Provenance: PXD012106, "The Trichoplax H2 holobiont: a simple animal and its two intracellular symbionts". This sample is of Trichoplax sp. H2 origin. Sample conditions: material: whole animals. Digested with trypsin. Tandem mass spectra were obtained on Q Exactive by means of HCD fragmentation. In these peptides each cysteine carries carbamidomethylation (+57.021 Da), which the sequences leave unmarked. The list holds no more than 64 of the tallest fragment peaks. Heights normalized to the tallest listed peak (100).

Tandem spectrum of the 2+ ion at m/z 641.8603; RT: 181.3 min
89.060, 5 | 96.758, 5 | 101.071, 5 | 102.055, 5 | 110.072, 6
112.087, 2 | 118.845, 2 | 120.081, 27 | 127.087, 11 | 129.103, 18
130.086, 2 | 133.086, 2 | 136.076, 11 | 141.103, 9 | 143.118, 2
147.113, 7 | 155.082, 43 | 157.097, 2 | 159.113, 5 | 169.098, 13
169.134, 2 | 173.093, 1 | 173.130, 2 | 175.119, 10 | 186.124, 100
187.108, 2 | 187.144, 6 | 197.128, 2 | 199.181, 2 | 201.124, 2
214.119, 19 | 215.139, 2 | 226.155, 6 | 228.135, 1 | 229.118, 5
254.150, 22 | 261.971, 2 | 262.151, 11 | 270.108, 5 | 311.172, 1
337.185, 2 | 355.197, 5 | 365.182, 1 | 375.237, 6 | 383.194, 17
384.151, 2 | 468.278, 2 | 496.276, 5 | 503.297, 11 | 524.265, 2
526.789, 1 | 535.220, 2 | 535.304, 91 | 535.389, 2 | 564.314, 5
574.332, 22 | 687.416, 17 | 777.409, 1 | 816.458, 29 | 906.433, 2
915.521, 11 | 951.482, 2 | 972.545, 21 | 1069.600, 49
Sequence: NVPGVELAQISR [99%]
Modifications: none | Molecular formula: C55H95N17O18 | Error: +1.5 ppm | Matched intensity: 79% | Backbone bonds with an ion: 10 of 11 | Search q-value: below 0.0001 | Observed mass: 1281.706 Da | Order not fixed by the main ion series: N1-V2
Explained peaks:
- immonium Q, 101.071
- immonium E, 102.055
- immonium R-NH3, 112.087
- int(PG-CO), 127.087
- int(GV-CO), 129.103
- int(PG), 155.082
- int(GV), 157.097
- int(VP-CO), 169.134
- int(IS-CO), 173.130
- y1, 175.119
- a2, 186.124
- int(VP), 197.128
- int(IS), 201.124
- b2, 214.119
- int(VE), 229.118
- int(VPG), 254.150
- y2, 262.151
- b3, 311.172
- y3, 375.237
- int(PGVE), 383.194
- int(PGVEL), 496.276
- y4, 503.297
- y10-NH3 2+, 526.789
- y10 2+, 535.304
- y5, 574.332
- y6, 687.416
- y7, 816.458
- y8, 915.521
- y9, 972.545
- y10, 1069.600